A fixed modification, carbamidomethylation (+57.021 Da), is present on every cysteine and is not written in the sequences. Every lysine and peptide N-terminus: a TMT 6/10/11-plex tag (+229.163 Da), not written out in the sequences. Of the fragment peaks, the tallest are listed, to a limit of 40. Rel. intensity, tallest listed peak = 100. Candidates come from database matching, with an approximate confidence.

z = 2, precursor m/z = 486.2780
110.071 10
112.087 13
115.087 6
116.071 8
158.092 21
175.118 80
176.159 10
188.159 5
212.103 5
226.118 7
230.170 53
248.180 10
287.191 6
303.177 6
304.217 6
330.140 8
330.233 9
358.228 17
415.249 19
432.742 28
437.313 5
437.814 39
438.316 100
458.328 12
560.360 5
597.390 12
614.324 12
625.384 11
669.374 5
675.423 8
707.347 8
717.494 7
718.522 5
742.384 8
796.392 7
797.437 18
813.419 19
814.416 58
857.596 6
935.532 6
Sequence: QGLPGDR [0.85]
Molecular formula: C38[13C]4H71N12[15N]O13; Precursor error: +1.6 ppm; Backbone bonds with an ion: 4 of 6; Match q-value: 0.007; Measured neutral mass: 970.541 Da
Ion assignments: 112.087 (imm(R-NH3)), 158.092 (y1-NH3), 175.118 (y1), 230.170 (intact tag), 330.140 (y3-NH3), 330.233 (a1), 358.228 (b1), 415.249 (b2), 597.390 (a4), 614.324 (y6), 625.384 (b4), 797.437 (b6)

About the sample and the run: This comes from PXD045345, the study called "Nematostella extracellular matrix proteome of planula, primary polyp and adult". Taxon: Nematostella vectensis. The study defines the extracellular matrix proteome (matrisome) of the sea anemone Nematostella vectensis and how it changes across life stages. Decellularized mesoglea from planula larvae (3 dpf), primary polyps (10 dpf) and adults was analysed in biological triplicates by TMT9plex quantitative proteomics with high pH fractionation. Experimental condition: material: decellularized mesoglea (extracellular matrix). Proteolysis was carried out with trypsin. Mass spectrometer used: Q Exactive.